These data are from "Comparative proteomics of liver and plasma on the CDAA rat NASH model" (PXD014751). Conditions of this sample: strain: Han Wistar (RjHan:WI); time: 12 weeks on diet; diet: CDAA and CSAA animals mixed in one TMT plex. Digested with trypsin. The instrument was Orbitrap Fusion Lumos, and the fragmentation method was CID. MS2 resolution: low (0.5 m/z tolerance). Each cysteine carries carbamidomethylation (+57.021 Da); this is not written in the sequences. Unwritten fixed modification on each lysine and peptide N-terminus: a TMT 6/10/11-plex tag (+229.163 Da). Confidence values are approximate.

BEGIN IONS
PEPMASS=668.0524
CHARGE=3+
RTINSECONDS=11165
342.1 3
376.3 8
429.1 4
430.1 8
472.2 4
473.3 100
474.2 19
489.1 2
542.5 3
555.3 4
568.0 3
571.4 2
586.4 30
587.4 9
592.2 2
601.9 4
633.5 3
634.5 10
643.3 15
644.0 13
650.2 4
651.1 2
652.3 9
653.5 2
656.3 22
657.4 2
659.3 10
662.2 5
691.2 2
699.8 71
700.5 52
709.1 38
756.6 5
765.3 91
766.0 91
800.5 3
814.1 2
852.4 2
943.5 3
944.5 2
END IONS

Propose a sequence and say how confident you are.
DAEVEGLSATTLLPK
Certainty: 99%
Other contenders: nothing close

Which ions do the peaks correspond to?
y_1: 376.3
y_2: 473.3
y_3: 586.4
y_5: 800.5
b_7: 943.5
b_7²⁺: 472.2
b_10²⁺: 601.9
b_11²⁺: 652.3
b_12²⁺: 709.1
b_13²⁺: 765.3
b_14²⁺: 814.1
b_11-H2O²⁺: 643.3
b_12-H2O²⁺: 699.8
y_2 13C: 474.2
y_3 13C: 587.4

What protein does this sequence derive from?
Prenylated Rab acceptor protein 1 (Rabac1, O35394), residues 10 to 24.

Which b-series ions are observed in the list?
b7, b10, b11, b12, b13 and b14.